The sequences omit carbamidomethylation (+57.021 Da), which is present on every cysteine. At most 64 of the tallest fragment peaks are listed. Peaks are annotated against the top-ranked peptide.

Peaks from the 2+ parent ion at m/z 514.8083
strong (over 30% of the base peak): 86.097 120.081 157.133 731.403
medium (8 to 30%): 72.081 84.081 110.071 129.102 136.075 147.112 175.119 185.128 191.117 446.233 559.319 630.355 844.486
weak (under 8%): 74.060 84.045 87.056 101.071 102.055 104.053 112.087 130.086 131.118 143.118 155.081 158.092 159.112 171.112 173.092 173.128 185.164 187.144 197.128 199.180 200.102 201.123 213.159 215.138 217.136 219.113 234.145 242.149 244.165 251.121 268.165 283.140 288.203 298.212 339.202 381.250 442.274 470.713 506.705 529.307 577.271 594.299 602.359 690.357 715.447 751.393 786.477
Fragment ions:
  72.08 immonium V
  74.06 immonium T
  86.10 immonium L/I
  112.09 immonium R-NH3
  143.12 int LG-CO
  155.08 int TA-H2O
  157.13 a2
  158.09 y1-NH3
  171.11 int LG
  173.09 int TA
  175.12 y1
  185.13 b2
  187.14 int IT-CO
  197.13 int IT-H2O
  215.14 int IT
  242.15 int ALG
  298.21 b3
  381.25 b4-H2O
  446.23 y4
  559.32 y5
  630.36 y6
  731.40 y7
  844.49 y8
Rank 1: AIITALGVDR
Reliability: near certain, 99%
Alternative assignments: none close
Modifications: none
Molecular formula: C45H81N13O14
Precursor mass error: -0.5 ppm
Matched intensity: 60%
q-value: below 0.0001
Taxon: Mus musculus
Neutral mass: 1027.602 Da
Stretches of unproven order: A1-I2, G7-D9

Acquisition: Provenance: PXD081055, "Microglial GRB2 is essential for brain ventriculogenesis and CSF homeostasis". Biological source: Mus musculus. Sample conditions: material: whole brain; genotype: microglia-specific Grb2 knockout (Cx3cr1-Cre Grb2 fl/fl); health: hydrocephalus. Enzyme: trypsin. Mass spectrometer Q Exactive Plus, fragmentation HCD.